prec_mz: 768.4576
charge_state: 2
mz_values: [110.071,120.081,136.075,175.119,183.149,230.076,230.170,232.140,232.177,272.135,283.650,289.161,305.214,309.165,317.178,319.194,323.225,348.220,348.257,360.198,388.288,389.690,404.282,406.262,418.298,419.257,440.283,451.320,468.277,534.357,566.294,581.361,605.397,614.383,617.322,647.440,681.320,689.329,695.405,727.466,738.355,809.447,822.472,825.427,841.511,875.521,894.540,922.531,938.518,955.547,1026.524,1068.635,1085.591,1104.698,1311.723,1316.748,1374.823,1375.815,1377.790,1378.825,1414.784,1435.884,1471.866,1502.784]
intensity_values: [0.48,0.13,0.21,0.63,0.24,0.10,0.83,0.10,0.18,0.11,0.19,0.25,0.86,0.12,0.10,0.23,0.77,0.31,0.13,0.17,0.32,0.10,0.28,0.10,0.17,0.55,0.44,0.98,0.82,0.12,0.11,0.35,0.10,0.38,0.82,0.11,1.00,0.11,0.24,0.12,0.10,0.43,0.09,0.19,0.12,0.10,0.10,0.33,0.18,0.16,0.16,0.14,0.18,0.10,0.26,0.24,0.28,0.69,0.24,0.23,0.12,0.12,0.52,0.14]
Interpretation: (+304.21)-YLNNLYK(+304.21) (confidence 99%)
Modifications: a TMTpro tag on the N-terminus and a TMTpro tag on K7; Calculated monoisotopic mass: 1534.9005 Da; Matched intensity: 32%; Bond coverage: 6 of 6; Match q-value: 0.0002; Protein match: Lymphocyte antigen 75 (Ly75, Q60767); Position in protein: 1111-1117; Protein's organism: Mus musculus; Measured neutral mass: 1534.901 Da; Residues the ladder does not order: none
Peak annotations: imm(Y) at 136.075; cleaved tag at 305.214; a1 at 440.283; y1 at 451.320; b1 at 468.277; b2 at 581.361; y2 at 614.383; b3 at 695.405; y3 at 727.466; b4 at 809.447; y4 at 841.511; a5 at 894.540; b5 at 922.531; y5-NH3 at 938.518; y5 at 955.547; y6 at 1068.635; b6 at 1085.591

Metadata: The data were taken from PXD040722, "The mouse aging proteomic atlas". Origin (species): Mus musculus. The sample: strain: C57BL/6J; genotype: wild type; mixed in run: ages 6, 15, 24 and 30 months. Digest: trypsin. The instrument was Orbitrap Fusion Lumos.